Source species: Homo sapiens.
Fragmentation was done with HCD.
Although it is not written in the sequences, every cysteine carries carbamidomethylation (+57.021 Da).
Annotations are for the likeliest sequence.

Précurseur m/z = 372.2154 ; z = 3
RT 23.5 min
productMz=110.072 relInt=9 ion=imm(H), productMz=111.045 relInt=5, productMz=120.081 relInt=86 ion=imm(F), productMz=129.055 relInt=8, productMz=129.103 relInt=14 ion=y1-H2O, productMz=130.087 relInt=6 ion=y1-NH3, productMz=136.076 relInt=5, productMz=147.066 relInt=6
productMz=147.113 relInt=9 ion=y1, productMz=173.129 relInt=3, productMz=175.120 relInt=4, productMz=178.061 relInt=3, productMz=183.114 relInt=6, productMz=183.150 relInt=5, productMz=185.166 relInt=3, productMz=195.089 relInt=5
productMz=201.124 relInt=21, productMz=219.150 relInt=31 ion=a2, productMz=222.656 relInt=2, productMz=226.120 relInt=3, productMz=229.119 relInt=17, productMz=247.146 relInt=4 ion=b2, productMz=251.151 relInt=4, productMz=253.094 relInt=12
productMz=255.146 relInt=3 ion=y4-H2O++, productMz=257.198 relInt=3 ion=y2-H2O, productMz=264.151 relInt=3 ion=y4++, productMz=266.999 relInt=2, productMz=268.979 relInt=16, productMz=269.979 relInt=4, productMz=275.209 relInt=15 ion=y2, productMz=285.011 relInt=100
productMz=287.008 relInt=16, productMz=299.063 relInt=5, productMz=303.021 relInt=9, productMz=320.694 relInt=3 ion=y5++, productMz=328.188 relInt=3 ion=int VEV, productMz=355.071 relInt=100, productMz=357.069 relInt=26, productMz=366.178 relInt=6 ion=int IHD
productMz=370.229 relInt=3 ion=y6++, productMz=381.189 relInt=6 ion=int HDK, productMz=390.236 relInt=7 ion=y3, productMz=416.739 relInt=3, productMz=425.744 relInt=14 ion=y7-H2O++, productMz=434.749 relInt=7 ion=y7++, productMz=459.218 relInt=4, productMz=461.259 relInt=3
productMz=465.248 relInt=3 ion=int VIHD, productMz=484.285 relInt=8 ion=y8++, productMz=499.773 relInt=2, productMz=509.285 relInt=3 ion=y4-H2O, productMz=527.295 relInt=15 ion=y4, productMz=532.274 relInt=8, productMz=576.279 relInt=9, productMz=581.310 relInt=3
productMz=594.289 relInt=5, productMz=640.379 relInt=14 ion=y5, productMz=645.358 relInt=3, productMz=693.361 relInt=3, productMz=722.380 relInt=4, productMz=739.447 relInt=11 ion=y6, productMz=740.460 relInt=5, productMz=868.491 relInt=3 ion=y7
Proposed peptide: FVEVIHDKK
Probability: 0.99
Precursor mass error: +5.5 ppm | Matched intensity: 40% | Protein match: Protein THEMIS (THEMIS, Q8N1K5) | Residues whose order the peaks leave open: none